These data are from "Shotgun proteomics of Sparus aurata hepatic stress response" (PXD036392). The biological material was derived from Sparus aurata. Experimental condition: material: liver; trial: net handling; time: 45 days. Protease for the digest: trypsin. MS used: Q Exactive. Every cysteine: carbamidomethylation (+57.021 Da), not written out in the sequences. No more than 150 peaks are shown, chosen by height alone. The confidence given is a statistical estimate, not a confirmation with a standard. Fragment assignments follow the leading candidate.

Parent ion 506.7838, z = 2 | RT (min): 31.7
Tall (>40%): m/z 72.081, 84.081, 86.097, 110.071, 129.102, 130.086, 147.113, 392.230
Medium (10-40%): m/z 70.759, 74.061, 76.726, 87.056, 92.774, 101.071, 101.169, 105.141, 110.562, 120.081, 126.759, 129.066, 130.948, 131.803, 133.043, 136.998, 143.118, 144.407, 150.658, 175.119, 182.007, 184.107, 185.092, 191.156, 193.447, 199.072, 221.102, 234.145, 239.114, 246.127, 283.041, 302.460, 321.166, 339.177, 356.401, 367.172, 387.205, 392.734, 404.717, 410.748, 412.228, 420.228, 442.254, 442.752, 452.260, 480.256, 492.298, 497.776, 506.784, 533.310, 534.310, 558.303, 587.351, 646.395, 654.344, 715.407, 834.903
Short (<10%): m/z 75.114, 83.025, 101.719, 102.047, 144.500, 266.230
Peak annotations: 74.06 imm. T, 84.08 imm. K-NH3, 86.10 imm. L/I, 101.07 a2, 110.07 imm. H, 129.07 b2, 129.10 y1-H2O, 130.09 y1-NH3, 133.04 imm. C(cam), 147.11 y1, 339.18 a4, 367.17 b4, 387.21 int ILC, 392.23 y6^2, 392.73 y6^2+i, 420.23 y3, 452.26 a5, 480.26 b5, 497.78 precursor-H2O^2, 506.78 precursor^2, 533.31 y4, 534.31 y4+i, 646.40 y5
Candidate: AGTHILCIK (0.99)
Elemental formula: C44H77N13O12S
Calculated mass: 1011.5535 Da
Precursor mass error: -0.5 ppm
Matched intensity: 56%
Bonds covered: 6 of 8
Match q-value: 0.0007
Protein match: Pyruvate carboxylase (PC, A0A671YZ76)
Protein positions: 740-748
Measured neutral mass: 1011.553 Da
Order taken from the database: A1-G2, C7-I8